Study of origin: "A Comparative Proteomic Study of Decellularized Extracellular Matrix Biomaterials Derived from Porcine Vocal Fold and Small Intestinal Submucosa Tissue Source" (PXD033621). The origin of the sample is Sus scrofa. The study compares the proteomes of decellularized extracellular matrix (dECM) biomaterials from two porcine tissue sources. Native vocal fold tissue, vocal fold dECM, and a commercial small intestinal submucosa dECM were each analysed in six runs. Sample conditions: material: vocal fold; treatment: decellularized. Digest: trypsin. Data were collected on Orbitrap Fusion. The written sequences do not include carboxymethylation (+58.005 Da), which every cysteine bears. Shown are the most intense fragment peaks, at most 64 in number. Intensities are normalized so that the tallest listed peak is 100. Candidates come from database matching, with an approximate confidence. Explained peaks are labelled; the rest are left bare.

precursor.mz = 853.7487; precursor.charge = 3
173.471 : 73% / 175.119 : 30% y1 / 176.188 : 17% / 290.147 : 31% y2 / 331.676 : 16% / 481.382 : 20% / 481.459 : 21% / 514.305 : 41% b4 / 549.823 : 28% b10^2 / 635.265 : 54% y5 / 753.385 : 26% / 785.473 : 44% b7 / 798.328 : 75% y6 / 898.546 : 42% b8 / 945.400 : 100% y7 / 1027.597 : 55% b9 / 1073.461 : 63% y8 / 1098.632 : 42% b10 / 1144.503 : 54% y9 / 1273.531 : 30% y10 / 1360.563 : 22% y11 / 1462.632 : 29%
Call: RPLFTLGIEATSEAQFYTEDDR
Assignment confidence: 99%
Modified residues: none
Chemical formula: C113H171N29O39
Theoretical neutral mass: 2558.2289 Da
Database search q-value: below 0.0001
Protein: BPI fold containing family B member 1 (BPIFB1, A0A4X1T1S8)
Location: 368-389
Organism: Sus scrofa
Neutral mass: 2558.224 Da
Residues whose order the peaks leave open: R1-F4, T5-G7, T18-D20